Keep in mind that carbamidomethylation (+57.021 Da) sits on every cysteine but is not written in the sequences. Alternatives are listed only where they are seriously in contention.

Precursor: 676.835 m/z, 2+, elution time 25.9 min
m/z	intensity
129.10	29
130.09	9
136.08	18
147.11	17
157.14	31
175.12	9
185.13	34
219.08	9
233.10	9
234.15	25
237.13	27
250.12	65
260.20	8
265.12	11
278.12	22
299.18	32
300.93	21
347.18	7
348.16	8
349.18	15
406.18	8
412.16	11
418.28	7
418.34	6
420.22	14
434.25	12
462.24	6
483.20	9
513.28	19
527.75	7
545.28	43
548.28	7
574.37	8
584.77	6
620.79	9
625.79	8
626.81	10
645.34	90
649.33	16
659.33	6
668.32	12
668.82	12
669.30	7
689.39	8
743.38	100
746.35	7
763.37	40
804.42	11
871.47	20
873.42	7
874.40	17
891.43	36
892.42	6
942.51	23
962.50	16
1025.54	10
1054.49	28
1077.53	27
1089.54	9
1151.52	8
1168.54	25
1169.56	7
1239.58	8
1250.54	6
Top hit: LANYQNTQADSK - 99%
Modifications: none
Share of listed intensity explained: 39%
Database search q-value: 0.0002
From protein: Uncharacterized protein (RAK27_05260, A0AAW9K479)
Position in protein: 19-30
Organism: Carnobacterium maltaromaticum
Interpreted peaks:
| m/z | ion |
|---|---|
| 763.37 | y7 |
| 891.43 | y8 |
| 185.13 | b2 |
| 299.18 | b3 |
| 157.14 | a2 |
| 129.10 | y1-H2O |
| 1054.49 | y9 |
| 234.15 | y2 |
| 1168.54 | y10 |
| 136.08 | immonium Y |
| 874.40 | y8-NH3 |
| 147.11 | y1 |
| 649.33 | y6 |
| 420.22 | y4 |
| 434.25 | a4 |
| 668.32 | prec-NH3 2+ |
| 130.09 | y1-NH3 |
| 1151.52 | y10-NH3 |
| 1239.58 | y11 |
| 746.35 | y7-NH3 |
| 873.42 | y8-H2O |
| 527.75 | y9 2+ |
| 548.28 | y5 |
| 584.77 | y10 2+ |
| 462.24 | b4 |

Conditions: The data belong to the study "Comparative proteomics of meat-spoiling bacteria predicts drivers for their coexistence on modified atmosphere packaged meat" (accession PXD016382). Experimental condition: material: bacterial cells; medium: meat simulation medium; time: exponential growth phase. For digestion, trypsin was used. For these measurements the instrument was Q Exactive HF-X and fragmentation was done by HCD.